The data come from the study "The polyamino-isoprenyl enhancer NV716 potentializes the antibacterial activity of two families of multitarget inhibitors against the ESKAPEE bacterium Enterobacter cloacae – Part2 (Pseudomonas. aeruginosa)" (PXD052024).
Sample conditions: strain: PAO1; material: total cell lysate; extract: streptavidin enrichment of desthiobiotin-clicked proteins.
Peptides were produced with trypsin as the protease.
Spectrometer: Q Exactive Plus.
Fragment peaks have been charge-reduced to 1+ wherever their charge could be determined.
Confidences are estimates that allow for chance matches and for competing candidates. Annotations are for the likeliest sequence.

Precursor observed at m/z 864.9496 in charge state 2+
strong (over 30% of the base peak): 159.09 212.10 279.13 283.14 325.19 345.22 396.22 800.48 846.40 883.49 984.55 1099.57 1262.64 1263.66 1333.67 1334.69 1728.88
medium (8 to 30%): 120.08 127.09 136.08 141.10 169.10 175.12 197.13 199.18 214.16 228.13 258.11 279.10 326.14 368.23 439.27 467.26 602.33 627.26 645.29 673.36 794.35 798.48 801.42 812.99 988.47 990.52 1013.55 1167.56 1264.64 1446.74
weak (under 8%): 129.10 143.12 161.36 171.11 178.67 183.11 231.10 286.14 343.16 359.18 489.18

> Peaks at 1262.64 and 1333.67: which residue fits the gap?
Subtraction gives 71.03, which matches the residue mass of alanine (A) (71.04).

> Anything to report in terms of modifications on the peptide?
None to report.

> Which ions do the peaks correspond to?
175.12 y1 +R, 345.22 y3 +GL, 602.33 y6 +AAD, 673.36 y7 +A, 883.49 y9 +PI, 984.55 y10 +T, 1099.57 y11 +D, 1262.64 y12 +Y, 1333.67 y13 +A, 169.10 b2 +AP, 283.14 b3 +N, 396.22 b4 +L, 467.26 b5 +A, 846.40 b8 +YDT, 141.10 a2, 368.23 a4, 439.27 a5, 1728.88 precursor, 143.12 int GL-28, 171.11 int GL, 212.10 int PN, 228.13 int NL, 258.11 int AAD, 279.10 int YD, 286.14 int DGL, 325.19 int PNL, 136.08 imm. Y

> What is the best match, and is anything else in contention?
1. APNLAYDTPIAAADGLR, 0.99

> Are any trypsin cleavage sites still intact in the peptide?
The peptide contains none.

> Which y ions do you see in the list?
y1, y3, y6, y7, y9, y10, y11, y12 and y13.

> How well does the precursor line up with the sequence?
By calculation the m/z is 864.9494, which means an error of +0.2 ppm.